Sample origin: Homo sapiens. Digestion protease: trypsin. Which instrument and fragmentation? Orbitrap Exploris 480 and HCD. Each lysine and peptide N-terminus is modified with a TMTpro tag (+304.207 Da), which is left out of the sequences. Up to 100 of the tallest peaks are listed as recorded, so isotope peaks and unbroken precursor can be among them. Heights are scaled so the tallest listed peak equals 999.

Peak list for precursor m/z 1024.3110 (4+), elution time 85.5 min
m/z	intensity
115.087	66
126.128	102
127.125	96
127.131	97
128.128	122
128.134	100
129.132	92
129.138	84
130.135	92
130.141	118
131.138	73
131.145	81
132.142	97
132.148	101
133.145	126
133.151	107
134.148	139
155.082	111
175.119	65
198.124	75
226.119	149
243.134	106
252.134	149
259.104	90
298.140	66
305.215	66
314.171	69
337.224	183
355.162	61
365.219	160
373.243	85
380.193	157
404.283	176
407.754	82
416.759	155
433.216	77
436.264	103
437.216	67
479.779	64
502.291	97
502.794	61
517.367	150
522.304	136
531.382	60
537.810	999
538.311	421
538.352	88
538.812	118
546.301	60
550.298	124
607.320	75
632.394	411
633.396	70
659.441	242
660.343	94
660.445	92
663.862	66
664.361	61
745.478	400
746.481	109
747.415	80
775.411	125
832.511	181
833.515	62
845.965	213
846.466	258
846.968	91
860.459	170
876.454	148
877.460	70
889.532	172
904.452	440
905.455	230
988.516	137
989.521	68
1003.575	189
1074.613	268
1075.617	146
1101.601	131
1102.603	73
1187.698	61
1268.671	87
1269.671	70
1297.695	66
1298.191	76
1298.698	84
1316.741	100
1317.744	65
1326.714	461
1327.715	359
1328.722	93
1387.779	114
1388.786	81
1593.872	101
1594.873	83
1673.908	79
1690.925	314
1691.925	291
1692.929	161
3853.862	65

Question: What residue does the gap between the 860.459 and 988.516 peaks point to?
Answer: That is a gap of 128.057, so it matches glutamine (Q) (residue mass 128.059).

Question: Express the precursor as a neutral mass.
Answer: The neutral mass is 4093.215 Da, from (m/z − 1.00728) × 4.

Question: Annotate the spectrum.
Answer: 126.128 (reporter); 127.125 (reporter); 127.131 (reporter); 128.128 (reporter); 128.134 (reporter); 129.132 (reporter); 129.138 (reporter); 130.135 (reporter); 130.141 (reporter); 131.138 (reporter); 131.145 (reporter); 132.142 (reporter); 132.148 (reporter); 133.145 (reporter); 133.151 (reporter); 134.148 (reporter); 155.082 (internal PG); 175.119 (y1); 198.124 (internal PQ-CO); 226.119 (internal PQ); 243.134 (internal LE); 252.134 (internal PPG); 259.104 (internal SGN); 298.140 (internal PAE); 305.215 (whole tag); 314.171 (internal ALE); 355.162 (internal GPAE); 365.219 (internal LPPG); 380.193 (internal PPGQ); 404.283 (b1); 433.216 (y4); 437.216 (internal PPGQG); 517.367 (b2); 546.301 (y5); 550.298 (internal PPGQGL); 632.394 (b3); 633.396 (b3 13C); 660.343 (y6); 663.862 (y12^2+); 664.361 (y12^2+ 13C); 745.478 (b4); 746.481 (b4 13C); 832.511 (b5); 833.515 (b5 13C); 845.965 (y16^2+); 846.466 (y16^2+ 13C); 846.968 (y16^2+ 13C2); 860.459 (y8); 889.532 (b6); 988.516 (y9); 989.521 (y9 13C); 1003.575 (b7); 1074.613 (b8); 1075.617 (b8 13C); 1101.601 (y10); 1102.603 (y10 13C); 1187.698 (b9); 1297.695 (y26^2+); 1298.191 (y26^2+ 13C); 1298.698 (y26^2+ 13C2); 1316.741 (b10); 1317.744 (b10 13C); 1326.714 (y12); 1327.715 (y12 13C); 1328.722 (y12 13C2); 1387.779 (b11); 1388.786 (b11 13C); 1593.872 (y15); 1594.873 (y15 13C); 1673.908 (y16-NH3); 1690.925 (y16); 1691.925 (y16 13C); 1692.929 (y16 13C2)

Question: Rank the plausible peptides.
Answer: VLDLSGNALEALPPGQGLGPAEPPGLPQLQSLNLSGNR
Confidence: 99%

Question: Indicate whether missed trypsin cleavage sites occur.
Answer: No missed sites.

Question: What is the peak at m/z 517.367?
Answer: Assignment for m/z 517.367: b2, i.e. the first 2 residues (VL), charge 1+.

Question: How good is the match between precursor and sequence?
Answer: Expected m/z 1024.3106; deviation +0.4 ppm.